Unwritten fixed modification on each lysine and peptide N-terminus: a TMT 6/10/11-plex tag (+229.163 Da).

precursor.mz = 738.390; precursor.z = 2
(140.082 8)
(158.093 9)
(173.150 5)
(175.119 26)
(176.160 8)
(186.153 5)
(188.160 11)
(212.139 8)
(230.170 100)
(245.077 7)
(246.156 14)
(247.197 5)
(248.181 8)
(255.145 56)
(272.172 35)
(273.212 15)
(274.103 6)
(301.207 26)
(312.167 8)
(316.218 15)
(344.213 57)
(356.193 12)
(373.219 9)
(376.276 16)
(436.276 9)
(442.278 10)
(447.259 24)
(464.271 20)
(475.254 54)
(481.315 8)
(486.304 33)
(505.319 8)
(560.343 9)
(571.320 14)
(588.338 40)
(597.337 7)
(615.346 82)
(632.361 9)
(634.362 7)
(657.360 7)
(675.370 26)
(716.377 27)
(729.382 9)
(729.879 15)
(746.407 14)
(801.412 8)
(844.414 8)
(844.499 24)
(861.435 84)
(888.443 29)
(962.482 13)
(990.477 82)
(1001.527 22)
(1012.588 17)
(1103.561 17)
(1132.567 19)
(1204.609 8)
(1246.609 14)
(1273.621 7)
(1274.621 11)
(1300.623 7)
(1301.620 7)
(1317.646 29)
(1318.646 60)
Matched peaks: y1 = 175.12, y2 = 272.17, y3 = 373.22, y4 = 486.30, y5 = 615.35, y7 = 801.41, y8 = 888.44, y9 = 1001.53, y10 = 1132.57, b1 = 344.21, b2 = 475.25, b3 = 588.34, b4 = 675.37, b5 = 746.41, b6 = 861.44, b7 = 990.48, b8 = 1103.56, b9 = 1204.61, y1-NH3 = 158.09, y2-NH3 = 255.15, y3-NH3 = 356.19, y5-H2O = 597.34, b4-H2O = 657.36, b6-NH3 = 844.41, a1 = 316.22, a2 = 447.26, a3 = 560.34, a7 = 962.48, prec-H2O^2 = 729.38, prec-NH3^2 = 729.88, int. DE = 245.08, int. SAD = 274.10, tag ion = 230.17
First choice: NMLSADEITPR (prob. 99%)
Share of listed intensity explained: 69%
Bonds covered: 10 of 10
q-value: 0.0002
Protein match: Serine protease inhibitor 88Ea (Spn88Ea, Q9VFC2)
Location: 179-189
Species: Drosophila melanogaster
Measured neutral mass: 1474.765 Da

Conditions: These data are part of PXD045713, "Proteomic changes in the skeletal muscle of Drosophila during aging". Source organism: Drosophila melanogaster. Cleaved with trypsin. The spectra come from Orbitrap Fusion, and fragmentation was by HCD.